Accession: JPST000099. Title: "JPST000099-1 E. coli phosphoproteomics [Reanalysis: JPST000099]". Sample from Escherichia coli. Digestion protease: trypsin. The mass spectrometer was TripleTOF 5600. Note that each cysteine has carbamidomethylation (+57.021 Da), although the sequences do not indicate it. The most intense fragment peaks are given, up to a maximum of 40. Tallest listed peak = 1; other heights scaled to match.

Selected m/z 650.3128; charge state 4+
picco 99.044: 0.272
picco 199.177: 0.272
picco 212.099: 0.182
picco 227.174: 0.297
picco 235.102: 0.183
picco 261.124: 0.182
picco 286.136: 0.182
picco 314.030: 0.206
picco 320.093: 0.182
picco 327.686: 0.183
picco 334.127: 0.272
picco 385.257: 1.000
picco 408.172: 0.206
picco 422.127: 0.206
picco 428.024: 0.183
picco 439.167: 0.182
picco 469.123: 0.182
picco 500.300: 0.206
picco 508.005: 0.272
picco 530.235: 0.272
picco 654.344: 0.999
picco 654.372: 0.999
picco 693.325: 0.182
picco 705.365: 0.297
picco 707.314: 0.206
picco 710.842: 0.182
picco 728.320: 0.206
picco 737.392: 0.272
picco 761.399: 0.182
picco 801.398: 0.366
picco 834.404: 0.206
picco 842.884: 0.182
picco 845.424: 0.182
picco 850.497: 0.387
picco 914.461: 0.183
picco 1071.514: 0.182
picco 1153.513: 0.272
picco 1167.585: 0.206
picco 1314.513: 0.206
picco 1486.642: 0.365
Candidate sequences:
- ATPHINAEM[Oxidation]GDFADVVLM[Oxidation]PGDPLR (confidence 90%)
Formula: C112H176N30O37S2
Theoretical neutral mass: 2597.2254 Da
Protein: Purine nucleoside phosphorylase DeoD-type (deoD, P0ABP9)
Position in protein: 2-25
Species: Escherichia coli
Observed mass: 2597.222 Da
Order not shown by the fragments: A1-A7, M9-D11, F12-D14, P19-D21, P22-R24
Explained peaks: 385.257 [y3] | 654.344 [y6] | 327.686 [y6^2] | 801.398 [y7] | 914.461 [y8] | 705.365 [b7] | 834.404 [b8] | 1153.513 [b11] | 1486.642 [b14] | 842.884 [b16^2] | 737.392 [y7-64] | 320.093 [int M[Oxidation]GD]